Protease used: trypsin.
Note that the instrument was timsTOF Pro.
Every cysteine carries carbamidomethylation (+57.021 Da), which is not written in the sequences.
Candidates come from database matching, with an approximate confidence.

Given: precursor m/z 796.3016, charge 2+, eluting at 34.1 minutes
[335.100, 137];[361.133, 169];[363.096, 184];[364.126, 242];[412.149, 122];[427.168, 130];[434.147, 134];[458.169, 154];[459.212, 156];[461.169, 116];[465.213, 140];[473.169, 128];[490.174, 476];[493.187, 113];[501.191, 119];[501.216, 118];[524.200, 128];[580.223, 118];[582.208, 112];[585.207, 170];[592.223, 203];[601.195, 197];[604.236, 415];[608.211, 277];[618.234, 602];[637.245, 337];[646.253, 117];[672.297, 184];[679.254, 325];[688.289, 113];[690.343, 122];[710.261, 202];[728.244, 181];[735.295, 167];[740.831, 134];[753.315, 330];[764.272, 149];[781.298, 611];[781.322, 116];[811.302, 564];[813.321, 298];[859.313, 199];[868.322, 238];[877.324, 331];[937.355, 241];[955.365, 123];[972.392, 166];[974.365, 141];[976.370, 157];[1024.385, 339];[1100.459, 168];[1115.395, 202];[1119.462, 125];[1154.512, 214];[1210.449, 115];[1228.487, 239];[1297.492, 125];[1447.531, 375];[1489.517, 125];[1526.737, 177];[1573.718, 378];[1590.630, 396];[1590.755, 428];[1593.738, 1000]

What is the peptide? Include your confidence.
1. ASSDEQYSSCLCAN	near certain

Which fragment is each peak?
- 335.10: int. SSC
- 361.13: b4
- 364.13: y3
- 490.17: b5
- 618.23: b6
- 637.25: y5
- 764.27: b7-17
- 781.30: b7
- 811.30: y7
- 868.32: b8
- 937.36: b9-18
- 955.37: b9
- 974.37: y8
- 1115.40: b10
- 1210.45: b11-18
- 1228.49: b11

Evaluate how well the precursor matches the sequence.
The theoretical value, m/z 796.3036, yields a relative error of -2.5 ppm.

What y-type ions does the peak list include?
y3, y5, y7 and y8.

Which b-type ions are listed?
b4, b5, b6, b7, b8, b9, b10 and b11.